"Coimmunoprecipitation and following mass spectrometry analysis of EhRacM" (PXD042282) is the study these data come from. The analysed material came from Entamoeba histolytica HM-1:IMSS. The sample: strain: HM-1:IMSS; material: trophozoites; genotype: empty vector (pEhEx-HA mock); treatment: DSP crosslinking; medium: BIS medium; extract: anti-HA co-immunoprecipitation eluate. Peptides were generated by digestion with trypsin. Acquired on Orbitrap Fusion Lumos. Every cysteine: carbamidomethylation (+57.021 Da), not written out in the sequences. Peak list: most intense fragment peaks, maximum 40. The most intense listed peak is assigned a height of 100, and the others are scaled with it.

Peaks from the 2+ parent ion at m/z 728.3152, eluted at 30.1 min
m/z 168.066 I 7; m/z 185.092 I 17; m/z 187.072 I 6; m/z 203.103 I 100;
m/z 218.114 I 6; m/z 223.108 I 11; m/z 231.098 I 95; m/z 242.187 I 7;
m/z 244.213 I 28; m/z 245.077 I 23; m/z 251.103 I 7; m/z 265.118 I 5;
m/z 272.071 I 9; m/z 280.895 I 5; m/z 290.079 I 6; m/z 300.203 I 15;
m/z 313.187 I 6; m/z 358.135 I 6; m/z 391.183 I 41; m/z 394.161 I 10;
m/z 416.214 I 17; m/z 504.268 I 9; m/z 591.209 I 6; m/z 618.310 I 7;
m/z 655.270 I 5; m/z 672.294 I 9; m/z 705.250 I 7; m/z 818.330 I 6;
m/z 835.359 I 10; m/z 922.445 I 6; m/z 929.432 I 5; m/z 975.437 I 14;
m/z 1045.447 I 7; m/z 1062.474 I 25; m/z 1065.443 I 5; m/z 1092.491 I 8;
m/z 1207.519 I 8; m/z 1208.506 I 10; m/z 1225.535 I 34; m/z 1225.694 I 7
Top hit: TEYSNNENLKED
Confidence in the match: 99%
Modifications: none
Calculated monoisotopic mass: 1454.6161 Da
Bond coverage: 6 of 11
Measured neutral mass: 1454.616 Da
Peak identities: 203.103 a2+, 223.108 internal YS-CO, 231.098 b2+, 242.187 internal LK, 245.077 y2-H2O+, 251.103 internal YS, 358.135 internal NNE, 391.183 y3+, 394.161 b3+, 504.268 y4+, 618.310 y5+, 975.437 y8+, 1045.447 y9-NH3+, 1062.474 y9+, 1065.443 b9+, 1207.519 y10-H2O+, 1208.506 y10-NH3+, 1225.535 y10+